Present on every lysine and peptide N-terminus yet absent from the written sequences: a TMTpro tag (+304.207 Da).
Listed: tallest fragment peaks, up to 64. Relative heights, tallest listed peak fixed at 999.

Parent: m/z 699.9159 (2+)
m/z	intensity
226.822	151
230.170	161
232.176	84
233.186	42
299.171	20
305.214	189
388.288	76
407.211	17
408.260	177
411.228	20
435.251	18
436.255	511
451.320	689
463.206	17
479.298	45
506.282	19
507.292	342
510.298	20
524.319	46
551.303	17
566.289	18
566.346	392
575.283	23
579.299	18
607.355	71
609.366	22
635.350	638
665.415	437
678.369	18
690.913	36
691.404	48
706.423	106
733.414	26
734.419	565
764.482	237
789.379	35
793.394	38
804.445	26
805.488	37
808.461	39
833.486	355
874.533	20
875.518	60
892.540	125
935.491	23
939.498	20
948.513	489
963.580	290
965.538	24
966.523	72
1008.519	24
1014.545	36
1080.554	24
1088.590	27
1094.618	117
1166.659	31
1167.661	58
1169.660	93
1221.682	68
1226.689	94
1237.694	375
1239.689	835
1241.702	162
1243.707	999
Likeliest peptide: MAQVVDK
Confidence in the match: 0.99
Molecular formula: C49[13C]14H109N11[15N]4O17S | Monoisotopic mass: 1397.8198 Da | Mass error: -1.8 ppm | Matched intensity: 59%
Fragment matches:
226.822	151	unassigned
230.170	161	unassigned
232.176	84	unassigned
233.186	42	unassigned
299.171	20	AQV internal
305.214	189	whole tag
388.288	76	unassigned
407.211	17	unassigned
408.260	177	a1
411.228	20	unassigned
435.251	18	unassigned
436.255	511	b1
451.320	689	y1
463.206	17	unassigned
479.298	45	a2
506.282	19	unassigned
507.292	342	b2
510.298	20	unassigned
524.319	46	unassigned
551.303	17	unassigned
566.289	18	unassigned
566.346	392	y2
575.283	23	unassigned
579.299	18	unassigned
607.355	71	a3
609.366	22	unassigned
635.350	638	b3
665.415	437	y3
678.369	18	unassigned
690.913	36	prec-H2O 2+
691.404	48	prec-NH3 2+
706.423	106	a4
733.414	26	unassigned
734.419	565	b4
764.482	237	y4
789.379	35	unassigned
793.394	38	unassigned
804.445	26	unassigned
805.488	37	a5
808.461	39	unassigned
833.486	355	b5
874.533	20	y5-H2O
875.518	60	y5-NH3
892.540	125	y5
935.491	23	unassigned
939.498	20	unassigned
948.513	489	b6
963.580	290	y6
965.538	24	unassigned
966.523	72	unassigned
1008.519	24	unassigned
1014.545	36	unassigned
1080.554	24	unassigned
1088.590	27	unassigned
1094.618	117	unassigned
1166.659	31	unassigned
1167.661	58	unassigned
1169.660	93	unassigned
1221.682	68	unassigned
1226.689	94	unassigned
1237.694	375	unassigned
1239.689	835	unassigned
1241.702	162	unassigned
1243.707	999	unassigned

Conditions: Digestion was done with trypsin. These spectra were measured on Orbitrap Fusion Lumos.